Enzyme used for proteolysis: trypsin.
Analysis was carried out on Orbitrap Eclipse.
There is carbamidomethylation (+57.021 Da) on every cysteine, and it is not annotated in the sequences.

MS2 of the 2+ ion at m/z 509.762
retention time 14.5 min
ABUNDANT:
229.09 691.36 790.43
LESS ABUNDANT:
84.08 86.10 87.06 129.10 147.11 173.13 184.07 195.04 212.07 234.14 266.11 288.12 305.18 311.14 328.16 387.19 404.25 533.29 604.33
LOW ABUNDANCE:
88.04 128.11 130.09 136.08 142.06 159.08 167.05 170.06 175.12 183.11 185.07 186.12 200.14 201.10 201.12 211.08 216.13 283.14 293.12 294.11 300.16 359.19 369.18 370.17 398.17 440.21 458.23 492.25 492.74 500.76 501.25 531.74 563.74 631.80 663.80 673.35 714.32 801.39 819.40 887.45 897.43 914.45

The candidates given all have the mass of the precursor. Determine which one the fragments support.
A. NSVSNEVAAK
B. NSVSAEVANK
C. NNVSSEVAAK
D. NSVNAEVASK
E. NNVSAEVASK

Choice E (NNVSAEVASK).

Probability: 0.99
Peak annotations: 147.11 is y1; 234.14 is y2; 305.18 is y3; 404.25 is y4; 533.29 is y5; 604.33 is y6; 691.36 is y7; 790.43 is y8; 229.09 is b2; 328.16 is b3; 129.10 is y1-H2O; 130.09 is y1-NH3; 216.13 is y2-H2O; 673.35 is y7-H2O; 887.45 is y9-NH3; 211.08 is b2-H2O; 212.07 is b2-NH3; 311.14 is b3-NH3; 398.17 is b4-NH3; 87.06 is a1; 201.10 is a2; 501.25 is parent-NH3++; 159.08 is internal-SA; 288.12 is internal-SAE; 387.19 is internal-VSAE; 84.08 is K-NH3 immonium